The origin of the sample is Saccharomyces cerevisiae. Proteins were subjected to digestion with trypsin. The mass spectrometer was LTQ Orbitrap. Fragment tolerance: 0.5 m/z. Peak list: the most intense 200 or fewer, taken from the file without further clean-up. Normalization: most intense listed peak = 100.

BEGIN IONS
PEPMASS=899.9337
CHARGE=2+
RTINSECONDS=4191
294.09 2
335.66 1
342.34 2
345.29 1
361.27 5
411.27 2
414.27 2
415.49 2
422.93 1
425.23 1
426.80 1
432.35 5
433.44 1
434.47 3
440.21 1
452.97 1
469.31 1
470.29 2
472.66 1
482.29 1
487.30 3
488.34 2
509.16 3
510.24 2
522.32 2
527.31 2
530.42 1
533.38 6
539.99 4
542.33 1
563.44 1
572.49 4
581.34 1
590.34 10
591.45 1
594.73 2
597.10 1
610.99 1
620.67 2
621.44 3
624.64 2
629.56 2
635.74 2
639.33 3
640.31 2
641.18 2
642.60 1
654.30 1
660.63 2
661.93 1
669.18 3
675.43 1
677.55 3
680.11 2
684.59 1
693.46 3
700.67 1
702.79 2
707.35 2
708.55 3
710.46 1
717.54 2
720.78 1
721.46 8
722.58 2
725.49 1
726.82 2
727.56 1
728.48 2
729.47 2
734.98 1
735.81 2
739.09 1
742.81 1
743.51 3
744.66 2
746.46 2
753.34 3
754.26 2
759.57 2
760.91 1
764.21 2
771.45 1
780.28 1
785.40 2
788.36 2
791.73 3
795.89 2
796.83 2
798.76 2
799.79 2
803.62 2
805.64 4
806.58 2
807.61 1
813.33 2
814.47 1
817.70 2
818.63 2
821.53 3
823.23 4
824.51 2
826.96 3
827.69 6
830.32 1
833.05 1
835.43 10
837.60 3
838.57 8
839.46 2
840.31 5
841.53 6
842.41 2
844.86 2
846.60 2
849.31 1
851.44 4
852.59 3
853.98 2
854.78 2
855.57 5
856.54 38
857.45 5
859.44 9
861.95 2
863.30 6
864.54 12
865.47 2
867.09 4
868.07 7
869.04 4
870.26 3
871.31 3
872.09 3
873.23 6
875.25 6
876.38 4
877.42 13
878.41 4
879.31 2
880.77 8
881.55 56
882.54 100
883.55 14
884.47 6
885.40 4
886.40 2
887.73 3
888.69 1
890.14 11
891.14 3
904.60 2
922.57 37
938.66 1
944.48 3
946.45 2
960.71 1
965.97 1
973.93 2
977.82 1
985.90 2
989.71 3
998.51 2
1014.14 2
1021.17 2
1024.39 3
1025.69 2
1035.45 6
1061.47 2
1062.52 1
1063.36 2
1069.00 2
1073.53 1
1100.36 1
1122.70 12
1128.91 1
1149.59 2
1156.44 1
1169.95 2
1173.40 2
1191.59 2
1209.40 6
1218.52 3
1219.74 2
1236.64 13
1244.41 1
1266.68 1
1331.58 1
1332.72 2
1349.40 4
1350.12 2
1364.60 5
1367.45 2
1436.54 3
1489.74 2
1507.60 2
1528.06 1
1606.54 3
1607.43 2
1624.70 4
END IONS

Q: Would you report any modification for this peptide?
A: No, none.

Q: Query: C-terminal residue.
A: R = arginine.

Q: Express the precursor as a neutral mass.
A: In daltons, 1797.853, from (m/z − 1.00728) × 2.

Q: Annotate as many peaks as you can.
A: 533.38 [y5], 590.34 [y6 +G], 721.46 [y7 +M], 835.43 [y8 +N], 922.57 [y9 +S], 1122.70 [y11 +SI], 1236.64 [y12 +N], 856.54 [y17(2+)], 877.42 [b9], 1624.70 [b17], 414.27 [y4-H2O], 746.46 [b8-H2O], 859.44 [b9-H2O], 1061.47 [b11-NH3], 591.45 [y6 iso1], 722.58 [y7 iso1], 878.41 [b9 iso1], 1062.52 [b11-NH3 iso1]

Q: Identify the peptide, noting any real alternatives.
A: {"STSSSINSISNMGTSAVR": 0.99}

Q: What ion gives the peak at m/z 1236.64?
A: The peak at m/z 1236.64 is assigned to y12, which represents the last 12 residues (NSISNMGTSAVR), charge 1+.

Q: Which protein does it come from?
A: GTPase-activating protein GYP1 (GYP1, Q08484), residues 193 to 210.

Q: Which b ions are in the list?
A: b9 and b17.

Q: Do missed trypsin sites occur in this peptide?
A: No, none.